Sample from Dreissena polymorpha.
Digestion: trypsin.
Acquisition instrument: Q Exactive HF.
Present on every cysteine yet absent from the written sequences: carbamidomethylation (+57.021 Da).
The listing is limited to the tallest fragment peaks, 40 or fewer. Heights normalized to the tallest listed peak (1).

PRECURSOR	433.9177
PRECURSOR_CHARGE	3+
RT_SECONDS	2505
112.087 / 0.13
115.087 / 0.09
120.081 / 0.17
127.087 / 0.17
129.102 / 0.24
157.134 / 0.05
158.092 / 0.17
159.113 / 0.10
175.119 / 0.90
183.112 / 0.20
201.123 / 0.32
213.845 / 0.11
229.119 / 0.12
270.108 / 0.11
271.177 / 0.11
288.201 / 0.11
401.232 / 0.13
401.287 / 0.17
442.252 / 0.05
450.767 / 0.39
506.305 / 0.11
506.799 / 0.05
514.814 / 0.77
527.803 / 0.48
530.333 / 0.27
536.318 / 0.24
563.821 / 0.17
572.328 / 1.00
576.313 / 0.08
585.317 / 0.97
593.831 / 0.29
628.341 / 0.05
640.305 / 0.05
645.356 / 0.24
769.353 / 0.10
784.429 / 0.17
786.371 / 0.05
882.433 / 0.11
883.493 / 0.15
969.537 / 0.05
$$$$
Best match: LDK(+43.01)VRDELIR (confidence 0.75); alternatively (+43.01)-LDKVRDELIR (confidence 0.15)
The peaks do not settle the modification site.
Protein: Coactosin-like protein (DPMN_170267, A0A9D4DYX7)
Protein positions: 123-132
Species: Dreissena polymorpha
Ions assigned for the leading candidate: imm R-NH3 = 112.087; y(1)-NH3 = 158.092; y(1) = 175.119; a(2) = 201.123; b(2) = 229.119; y(2)-NH3 = 271.177; y(2) = 288.201; y(6)++ = 401.232; y(3) = 401.287; y(7)-NH3++ = 442.252; y(7)++ = 450.767; y(8)-NH3++ = 527.803; y(4) = 530.333; y(8)++ = 536.318; y(9)-NH3++ = 585.317; y(9)++ = 593.831; y(5) = 645.356; y(6)-NH3 = 784.429; b(7)-NH3 = 882.433; y(7)-NH3 = 883.493